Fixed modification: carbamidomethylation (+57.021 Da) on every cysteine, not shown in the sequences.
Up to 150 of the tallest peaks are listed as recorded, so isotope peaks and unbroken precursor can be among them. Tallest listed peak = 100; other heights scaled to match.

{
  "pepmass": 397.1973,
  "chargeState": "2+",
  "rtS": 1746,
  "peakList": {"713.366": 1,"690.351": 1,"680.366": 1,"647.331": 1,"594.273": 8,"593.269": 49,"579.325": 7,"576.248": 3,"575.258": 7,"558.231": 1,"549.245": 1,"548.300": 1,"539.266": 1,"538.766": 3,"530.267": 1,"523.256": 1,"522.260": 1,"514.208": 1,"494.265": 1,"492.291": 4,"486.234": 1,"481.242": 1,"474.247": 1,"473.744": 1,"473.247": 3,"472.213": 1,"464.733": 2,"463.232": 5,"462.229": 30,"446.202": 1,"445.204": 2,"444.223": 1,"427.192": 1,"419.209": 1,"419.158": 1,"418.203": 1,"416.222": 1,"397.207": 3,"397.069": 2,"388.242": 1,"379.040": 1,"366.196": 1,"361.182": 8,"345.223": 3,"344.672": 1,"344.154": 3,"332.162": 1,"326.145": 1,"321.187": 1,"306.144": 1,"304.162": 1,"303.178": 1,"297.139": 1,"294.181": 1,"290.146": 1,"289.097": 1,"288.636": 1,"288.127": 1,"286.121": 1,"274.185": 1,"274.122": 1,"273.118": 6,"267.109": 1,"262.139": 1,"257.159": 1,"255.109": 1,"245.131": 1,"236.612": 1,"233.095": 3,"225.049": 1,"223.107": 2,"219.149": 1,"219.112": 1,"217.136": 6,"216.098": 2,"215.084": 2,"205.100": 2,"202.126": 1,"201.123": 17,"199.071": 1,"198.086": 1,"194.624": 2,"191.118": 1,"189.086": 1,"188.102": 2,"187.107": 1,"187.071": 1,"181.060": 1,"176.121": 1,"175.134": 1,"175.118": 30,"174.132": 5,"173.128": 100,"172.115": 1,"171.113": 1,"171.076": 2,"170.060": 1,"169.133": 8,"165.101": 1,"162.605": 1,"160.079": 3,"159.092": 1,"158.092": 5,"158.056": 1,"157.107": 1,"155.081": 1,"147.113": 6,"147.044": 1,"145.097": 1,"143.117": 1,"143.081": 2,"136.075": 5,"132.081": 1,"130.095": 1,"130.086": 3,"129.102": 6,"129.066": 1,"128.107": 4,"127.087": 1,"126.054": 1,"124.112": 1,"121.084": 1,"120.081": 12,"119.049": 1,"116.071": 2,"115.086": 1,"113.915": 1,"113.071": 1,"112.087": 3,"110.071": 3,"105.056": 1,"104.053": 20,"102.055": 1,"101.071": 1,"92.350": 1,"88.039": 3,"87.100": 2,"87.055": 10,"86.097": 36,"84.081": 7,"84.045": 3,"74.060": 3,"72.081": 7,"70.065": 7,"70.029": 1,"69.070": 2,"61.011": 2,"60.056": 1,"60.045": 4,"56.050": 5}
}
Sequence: SLMTADR (secure)
Modified residues: none; Monoisotopic mass: 792.3800 Da; Share of listed intensity explained: 68%; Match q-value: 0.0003; Source protein: TOM70 (MEDL_47691, A0A8S3TN41); Observed mass: 792.380 Da; Order not shown by the fragments: S1-L2
Fragment matches: 175.118: y1, 290.146: y2, 361.182: y3, 462.229: y4, 593.269: y5, 297.139: y5^2, 201.123: b2, 332.162: b3, 157.107: y1-H2O, 158.092: y1-NH3, 273.118: y2-NH3, 344.154: y3-NH3, 444.223: y4-H2O, 445.204: y4-NH3, 223.107: y4-NH3^2, 575.258: y5-H2O, 576.248: y5-NH3, 344.672: y6-H2O^2, 486.234: b5-H2O, 60.045: a1, 173.128: a2, 187.071: int. AD, 205.100: int. MT-CO, 215.084: int. MT-H2O, 217.136: int. LM-CO, 233.095: int. MT, 245.131: int. LM, 419.158: int. MTAD, 74.060: imm(T), 86.097: imm(L/I), 88.039: imm(D), 104.053: imm(M), 112.087: imm(R-NH3), 87.100: imm(L/I)+i, 105.056: imm(M)+i, 174.132: a2+i, 175.134: a2+2i, 176.121: y1+i, 202.126: b2+i, 274.122: y2-NH3+i, 463.232: y4+i, 594.273: y5+i

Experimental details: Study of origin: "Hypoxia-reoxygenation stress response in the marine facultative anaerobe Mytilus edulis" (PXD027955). Material from Mytilus edulis was analysed. Experimental condition: material: digestive gland mitochondria; extract: phosphoprotein enrichment; treatment: hypoxia-reoxygenation (10 min anoxia, 15 min reoxygenation). The peptides result from digestion with trypsin. The instrument in this experiment was Q Exactive.